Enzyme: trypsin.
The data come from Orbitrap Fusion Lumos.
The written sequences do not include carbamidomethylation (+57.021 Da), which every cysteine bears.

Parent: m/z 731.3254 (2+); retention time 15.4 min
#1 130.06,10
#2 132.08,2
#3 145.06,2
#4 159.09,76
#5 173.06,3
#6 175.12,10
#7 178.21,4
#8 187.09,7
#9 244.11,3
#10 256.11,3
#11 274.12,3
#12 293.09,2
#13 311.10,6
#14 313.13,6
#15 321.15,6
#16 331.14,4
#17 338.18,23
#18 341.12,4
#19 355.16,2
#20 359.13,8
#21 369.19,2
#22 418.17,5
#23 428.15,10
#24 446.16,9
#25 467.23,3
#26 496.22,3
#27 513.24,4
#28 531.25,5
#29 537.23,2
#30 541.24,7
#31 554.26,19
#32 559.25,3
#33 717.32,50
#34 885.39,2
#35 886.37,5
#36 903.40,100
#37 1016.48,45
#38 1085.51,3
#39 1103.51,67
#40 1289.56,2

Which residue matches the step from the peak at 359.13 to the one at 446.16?
The residue matching the gap of 87.03 is serine (S), residue mass 87.03.

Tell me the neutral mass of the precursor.
1460.636 Da, which is the difference m/z − 1.00728 multiplied by 2.

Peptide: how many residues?
11 amino acid residues.

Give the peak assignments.
175.12 → y1
338.18 → y2
467.23 → y3
554.26 → y4
717.32 → y5
903.40 → y6
1016.48 → y7
1103.51 → y8
173.06 → b2
359.13 → b3
446.16 → b4
559.25 → b5
321.15 → y2-NH3
537.23 → y4-NH3
885.39 → y6-H2O
886.37 → y6-NH3
1085.51 → y8-H2O
341.12 → b3-H2O
428.15 → b4-H2O
541.24 → b5-H2O
145.06 → a2
331.14 → a3
418.17 → a4
531.25 → a5
244.11 → internal GW
256.11 → internal WS-H2O
274.12 → internal WS
159.09 → imm. W

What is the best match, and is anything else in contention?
{"DGWSLWYSEYR": 0.99}